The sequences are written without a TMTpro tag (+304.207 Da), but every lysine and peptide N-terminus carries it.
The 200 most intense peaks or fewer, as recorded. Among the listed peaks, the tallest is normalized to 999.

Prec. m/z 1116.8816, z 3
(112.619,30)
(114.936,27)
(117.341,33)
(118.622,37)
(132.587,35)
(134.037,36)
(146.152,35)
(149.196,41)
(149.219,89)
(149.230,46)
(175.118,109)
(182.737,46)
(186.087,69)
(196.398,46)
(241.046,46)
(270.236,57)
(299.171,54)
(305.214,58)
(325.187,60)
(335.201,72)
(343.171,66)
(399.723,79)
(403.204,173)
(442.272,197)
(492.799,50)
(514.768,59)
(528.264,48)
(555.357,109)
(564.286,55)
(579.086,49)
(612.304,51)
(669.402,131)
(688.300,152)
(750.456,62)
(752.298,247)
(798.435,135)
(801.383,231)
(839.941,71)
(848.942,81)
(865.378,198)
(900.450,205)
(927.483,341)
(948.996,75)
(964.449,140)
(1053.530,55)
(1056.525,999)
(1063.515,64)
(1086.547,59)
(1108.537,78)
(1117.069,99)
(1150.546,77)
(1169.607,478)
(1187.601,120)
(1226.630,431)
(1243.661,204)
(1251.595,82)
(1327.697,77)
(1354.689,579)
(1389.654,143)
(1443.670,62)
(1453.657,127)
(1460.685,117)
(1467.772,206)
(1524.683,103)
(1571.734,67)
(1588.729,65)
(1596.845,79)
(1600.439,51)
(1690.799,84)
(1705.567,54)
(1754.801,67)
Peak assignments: [(175.118, "y1"), (186.087, "internal GQ"), (299.171, "internal LGQ"), (305.214, "intact tag"), (335.201, "b3²⁺"), (399.723, "b4²⁺"), (403.204, "y3"), (442.272, "b1"), (555.357, "b2"), (669.402, "b3"), (688.300, "y6-CH4SO"), (752.298, "y6"), (798.435, "b4"), (801.383, "y7-CH4SO"), (839.941, "b12-H2O²⁺"), (848.942, "b12²⁺"), (865.378, "y7"), (900.450, "y8-CH4SO"), (927.483, "b5"), (964.449, "y8"), (1056.525, "b6"), (1063.515, "y9"), (1086.547, "y10-CH4SO"), (1150.546, "y10"), (1169.607, "b7"), (1187.601, "y11-CH4SO"), (1226.630, "b8"), (1251.595, "y11"), (1354.689, "b9"), (1389.654, "y13-CH4SO"), (1453.657, "y13"), (1460.685, "y14-CH4SO"), (1467.772, "b10"), (1524.683, "y14")]
Assignment: HLNEEELGQLQTQASDTSVVLSM(+15.99)DNNR, confident
Modifications: oxidation on M23
Molecular formula: C131[13C]7H227N39[15N]2O53S
Precursor error: +0.2 ppm
Bonds covered: 21 of 26
Neutral mass: 3347.623 Da
Order not fixed by the main ion series: Q11-T12, S15-D16, S22-D24

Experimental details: The sample material stems from Mus musculus. Recorded for this sample: strain: C57BL/6J; genotype: wild type; mixed in run: ages 6, 15, 24 and 30 months. The peptides come from proteins digested with trypsin. Mass spectrometer used: Orbitrap Fusion Lumos.